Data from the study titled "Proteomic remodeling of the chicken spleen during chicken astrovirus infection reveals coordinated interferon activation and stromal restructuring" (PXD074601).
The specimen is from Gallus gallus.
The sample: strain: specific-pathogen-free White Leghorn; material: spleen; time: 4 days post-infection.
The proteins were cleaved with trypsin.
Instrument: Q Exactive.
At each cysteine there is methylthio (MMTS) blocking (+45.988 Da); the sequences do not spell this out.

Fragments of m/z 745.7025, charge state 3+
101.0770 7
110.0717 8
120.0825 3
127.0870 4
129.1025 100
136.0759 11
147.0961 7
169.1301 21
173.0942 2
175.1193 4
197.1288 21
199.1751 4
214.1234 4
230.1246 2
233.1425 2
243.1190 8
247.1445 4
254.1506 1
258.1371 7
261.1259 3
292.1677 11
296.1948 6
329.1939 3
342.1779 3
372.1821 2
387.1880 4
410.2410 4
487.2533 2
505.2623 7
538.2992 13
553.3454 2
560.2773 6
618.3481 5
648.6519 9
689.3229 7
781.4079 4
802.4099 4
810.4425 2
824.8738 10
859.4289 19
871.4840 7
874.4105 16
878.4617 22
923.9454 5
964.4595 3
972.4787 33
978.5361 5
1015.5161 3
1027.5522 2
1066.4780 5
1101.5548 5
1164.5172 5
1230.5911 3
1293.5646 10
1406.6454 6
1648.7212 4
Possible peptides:
1) YKPVVNQIECHPYLTQEK [near certain, 99%]
Elemental formula: C100H155N25O29S2
Calculated monoisotopic mass: 2234.0864 Da
Precursor error: -0.3 ppm
Explained intensity: 62%
Bonds covered: 12 of 17
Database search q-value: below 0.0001
Neutral mass: 2234.086 Da
Ions assigned: {"imm H": 110.0717, "y1-H2O": 129.1025, "imm Y": 136.0759, "b2": 292.1677, "internal-PVV": 296.1948, "internal-VNQ": 342.1779, "y3-NH3": 387.1880, "internal-PVVN": 410.2410, "y4-H2O": 487.2533, "y4": 505.2623, "internal-PVVNQ": 538.2992, "y5": 618.3481, "y16+++": 648.6519, "y6": 781.4079, "y13++": 824.8738, "y14++": 874.4105, "y7": 878.4617, "y15++": 923.9454, "y16++": 972.4787, "y8": 1015.5161, "y9": 1164.5172, "y10": 1293.5646, "y11": 1406.6454, "y13": 1648.7212}